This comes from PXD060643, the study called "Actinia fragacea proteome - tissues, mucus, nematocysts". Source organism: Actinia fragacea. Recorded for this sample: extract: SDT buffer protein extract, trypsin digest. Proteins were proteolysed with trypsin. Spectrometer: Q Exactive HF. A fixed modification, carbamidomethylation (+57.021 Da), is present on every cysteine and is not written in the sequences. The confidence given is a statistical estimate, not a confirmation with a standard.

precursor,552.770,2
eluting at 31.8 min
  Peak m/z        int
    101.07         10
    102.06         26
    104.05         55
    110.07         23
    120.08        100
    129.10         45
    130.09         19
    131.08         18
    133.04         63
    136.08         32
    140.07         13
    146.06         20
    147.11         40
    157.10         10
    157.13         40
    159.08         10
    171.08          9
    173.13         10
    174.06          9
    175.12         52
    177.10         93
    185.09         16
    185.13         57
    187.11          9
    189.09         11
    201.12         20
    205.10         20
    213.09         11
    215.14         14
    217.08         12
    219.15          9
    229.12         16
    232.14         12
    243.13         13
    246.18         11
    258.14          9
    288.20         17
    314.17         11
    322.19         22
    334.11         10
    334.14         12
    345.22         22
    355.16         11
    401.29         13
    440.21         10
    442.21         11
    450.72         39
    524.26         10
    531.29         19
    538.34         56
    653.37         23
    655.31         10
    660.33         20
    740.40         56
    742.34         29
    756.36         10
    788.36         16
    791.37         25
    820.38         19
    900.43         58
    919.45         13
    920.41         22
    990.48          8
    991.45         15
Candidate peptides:
  IAEMEADGLR: firm
PTMs: none
Chemical formula: C45H77N13O17S
Monoisotopic mass: 1103.5281 Da
Share of listed intensity explained: 25%
Bond coverage: 8 of 9
Protein match: Tropomyosin-1-like (LOC116307355, A0A6P8J928)
Protein positions: 38-47
Fragment matches:
b2 185.13
immonium M 104.05
y1 175.12
a2 157.13
immonium E 102.06
y7 791.37
y3 345.22
y8 920.41
y6 660.33
y5 531.29
y2 288.20
y9 991.45
b3 314.17